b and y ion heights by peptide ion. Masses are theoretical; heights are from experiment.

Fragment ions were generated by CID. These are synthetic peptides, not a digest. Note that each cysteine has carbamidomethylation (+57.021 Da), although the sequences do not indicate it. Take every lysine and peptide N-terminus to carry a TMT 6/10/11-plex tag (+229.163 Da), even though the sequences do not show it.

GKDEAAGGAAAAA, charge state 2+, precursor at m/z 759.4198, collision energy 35
515.800	5	b6(2+)
544.311	4	b7(2+)
559.283	1	y8
572.822	15	b8(2+)
608.340	47	b9(2+)
630.321	5	y9
643.859	87	b10(2+)
679.377	100	b11(2+)
714.896	64	b12(2+)
888.519	2	b4
959.556	3	b5
1030.593	4	b6
1087.615	2	b7
1144.636	1	b8
1215.673	2	b9
1286.710	1	b10

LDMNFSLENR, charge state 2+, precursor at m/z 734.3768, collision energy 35
289.162	39	y2
343.254	23	b1
383.198	4	y6(2+)
418.204	3	y3
458.281	89	b2
505.740	3	y8(2+)
531.289	4	y4
563.253	5	y9(2+)
589.322	14	b3
618.321	14	y5
703.365	13	b4
765.389	14	y6
850.433	24	b5
879.432	19	y7
937.465	28	b6
1010.472	100	y8
1050.549	24	b7
1125.499	51	y9
1179.592	83	b8
1293.635	21	b9

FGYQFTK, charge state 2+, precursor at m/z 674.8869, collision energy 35
376.276	52	y1
377.239	61	b1
434.260	40	b2
477.323	59	y2
597.323	73	b3
624.392	76	y3
725.382	66	b4
752.450	54	y4
872.450	35	b5
915.514	28	y5
972.535	100	y6
973.498	85	b6

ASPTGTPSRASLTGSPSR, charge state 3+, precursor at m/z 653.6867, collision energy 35
301.207	19	b1
359.204	12	y3
388.239	26	b2
446.236	6	y4
485.292	4	b3
503.257	16	y5
516.283	6	y10(2+)
542.801	35	b9(2+)
578.320	7	b10(2+)
586.340	15	b4
604.305	31	y6
608.326	22	y12(2+)
621.836	24	b11(2+)
643.361	6	b5
658.849	3	y13(2+)
678.378	18	b12(2+)
687.360	12	y14(2+)
717.389	16	y7
728.901	19	b13(2+)
737.884	9	y15(2+)
744.409	49	b6
757.412	25	b14(2+)
786.410	100	y16(2+)
800.928	100	b15(2+)
804.421	22	y8
829.926	63	y17(2+)
849.455	4	b16(2+)
875.458	40	y9
892.971	78	b17(2+)
928.494	3	b8
1155.632	1	b10